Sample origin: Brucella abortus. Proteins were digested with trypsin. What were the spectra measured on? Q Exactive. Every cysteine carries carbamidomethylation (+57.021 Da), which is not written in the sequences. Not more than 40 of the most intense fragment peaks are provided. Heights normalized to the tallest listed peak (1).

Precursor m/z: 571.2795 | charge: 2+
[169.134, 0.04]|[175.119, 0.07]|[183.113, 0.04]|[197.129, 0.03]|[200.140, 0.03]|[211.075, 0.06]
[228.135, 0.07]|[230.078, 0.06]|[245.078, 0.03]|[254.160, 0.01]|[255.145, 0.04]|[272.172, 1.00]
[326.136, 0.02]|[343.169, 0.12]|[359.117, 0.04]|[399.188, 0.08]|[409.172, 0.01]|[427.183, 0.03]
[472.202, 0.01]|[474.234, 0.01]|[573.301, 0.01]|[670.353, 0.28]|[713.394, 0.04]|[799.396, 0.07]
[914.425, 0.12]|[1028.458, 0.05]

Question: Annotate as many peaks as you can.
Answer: 169.13 is internal PV-CO, 175.12 is y1, 197.13 is internal PV, 200.14 is a2, 228.14 is b2, 230.08 is internal ND, 245.08 is internal DE, 254.16 is y2-H2O, 255.15 is y2-NH3, 272.17 is y2, 326.14 is b3-NH3, 399.19 is internal PVSD, 472.20 is b4, 474.23 is y4, 573.30 is y5, 670.35 is y6, 799.40 is y7, 914.43 is y8, 1028.46 is y9

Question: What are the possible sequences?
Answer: {"INDEPVSDPR": "confident"}

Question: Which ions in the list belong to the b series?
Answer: b2 and b4.

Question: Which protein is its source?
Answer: Tyrosine--tRNA ligase (tyrS, Q57DI5), residues 379 to 388.

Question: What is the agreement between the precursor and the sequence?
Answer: Theoretical m/z 571.2778; mass error +2.9 ppm.